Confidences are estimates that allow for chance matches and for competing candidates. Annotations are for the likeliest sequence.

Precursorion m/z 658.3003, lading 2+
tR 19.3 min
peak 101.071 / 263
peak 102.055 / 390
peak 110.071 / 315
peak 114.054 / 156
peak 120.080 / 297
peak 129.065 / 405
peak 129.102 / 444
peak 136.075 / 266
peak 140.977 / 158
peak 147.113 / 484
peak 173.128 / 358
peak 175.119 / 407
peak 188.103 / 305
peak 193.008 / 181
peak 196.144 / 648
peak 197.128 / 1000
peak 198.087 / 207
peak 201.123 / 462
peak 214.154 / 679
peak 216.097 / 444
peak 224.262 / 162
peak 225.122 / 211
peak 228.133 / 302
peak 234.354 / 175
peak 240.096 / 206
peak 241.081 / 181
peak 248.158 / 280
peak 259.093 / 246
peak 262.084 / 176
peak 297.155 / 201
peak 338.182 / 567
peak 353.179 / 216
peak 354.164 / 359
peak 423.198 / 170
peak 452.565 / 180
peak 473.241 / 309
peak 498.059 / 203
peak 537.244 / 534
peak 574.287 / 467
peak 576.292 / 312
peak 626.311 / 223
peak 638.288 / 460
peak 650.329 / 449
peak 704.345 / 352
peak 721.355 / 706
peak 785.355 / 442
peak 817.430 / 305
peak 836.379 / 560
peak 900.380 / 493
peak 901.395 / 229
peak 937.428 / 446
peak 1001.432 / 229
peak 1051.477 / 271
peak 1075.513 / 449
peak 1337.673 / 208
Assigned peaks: 175.119 [y1 +R], 423.198 [y3 +TM(+15.99)], 537.244 [y4 +N], 638.288 [y5 +T], 785.355 [y6 +F], 900.380 [y7 +D], 1001.432 [y8 +T], 201.123 [b2 +LS], 473.241 [y4-CH4SO], 721.355 [y6-CH4SO], 937.428 [y8-CH4SO], 1051.477 [y9-CH4SO], 297.155 [b3-H2O], 173.128 [a2], 120.080 [immonium F]
Suggested sequence: LSNTDFTNTM(+15.99)R
Est. probability: 99%
Formula: C53H86N16O21S; Calculated mass: 1314.5874 Da; Precursor neutral mass: 1314.586 Da

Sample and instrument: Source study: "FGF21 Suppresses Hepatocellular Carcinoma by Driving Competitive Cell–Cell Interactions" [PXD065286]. Sample from Canis lupus familiaris. Recorded for this sample: strain: MDCK; material: cells; genotype: FLAG-tagged ASK1 stable expression with tetracycline-inducible Scrib shRNA; extract: biotin switch, anti-FLAG immunoprecipitation of ASK1, trypsin digest. Digestion of the proteins employed trypsin. Run on Q Exactive.